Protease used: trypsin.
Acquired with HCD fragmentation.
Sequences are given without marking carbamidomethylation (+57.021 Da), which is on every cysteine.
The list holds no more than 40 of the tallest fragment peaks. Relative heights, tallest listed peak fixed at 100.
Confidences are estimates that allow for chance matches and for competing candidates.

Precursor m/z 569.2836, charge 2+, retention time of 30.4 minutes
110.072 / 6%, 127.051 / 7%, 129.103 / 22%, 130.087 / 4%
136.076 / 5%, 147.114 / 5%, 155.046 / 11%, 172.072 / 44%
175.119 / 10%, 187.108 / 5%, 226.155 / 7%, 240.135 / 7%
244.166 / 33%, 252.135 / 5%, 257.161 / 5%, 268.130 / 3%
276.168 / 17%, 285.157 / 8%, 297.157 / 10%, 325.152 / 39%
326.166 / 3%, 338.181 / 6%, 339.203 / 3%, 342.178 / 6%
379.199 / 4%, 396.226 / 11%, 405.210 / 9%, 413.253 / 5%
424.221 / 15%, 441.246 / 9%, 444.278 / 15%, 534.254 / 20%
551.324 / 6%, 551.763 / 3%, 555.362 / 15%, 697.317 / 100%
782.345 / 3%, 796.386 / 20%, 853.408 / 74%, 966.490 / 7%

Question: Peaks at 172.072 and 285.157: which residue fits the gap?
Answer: For a gap of 113.085, the match is leucine or isoleucine (L/I), with residue mass 113.084.

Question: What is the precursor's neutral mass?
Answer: 1136.553 Da, where the mass equals 2 times (m/z − 1.00728).

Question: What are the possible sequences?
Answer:
#1 GNLGVYQ(+0.98)ETR - 99%

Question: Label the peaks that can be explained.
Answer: {"Y immonium": 136.076, "b2-NH3": 155.046, "b2": 172.072, "y1": 175.119, "a3": 257.161, "b3-NH3": 268.130, "y2": 276.168, "b3": 285.157, "b4-NH3": 325.152, "b4": 342.178, "y3": 405.210, "a5": 413.253, "b5-NH3": 424.221, "b5": 441.246, "y4": 534.254, "y5": 697.317, "y6": 796.386, "y7": 853.408, "y8": 966.490}

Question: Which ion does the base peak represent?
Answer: m/z 697.317 is assigned as y5, that is, the last 5 residues (YQETR), charge 1+.

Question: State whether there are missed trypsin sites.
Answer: Zero missed sites.

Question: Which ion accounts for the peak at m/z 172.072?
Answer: The peak at m/z 172.072 comes from b2, that is, the first 2 residues (GN), charge 1+.

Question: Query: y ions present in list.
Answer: y1, y2, y3, y4, y5, y6, y7 and y8.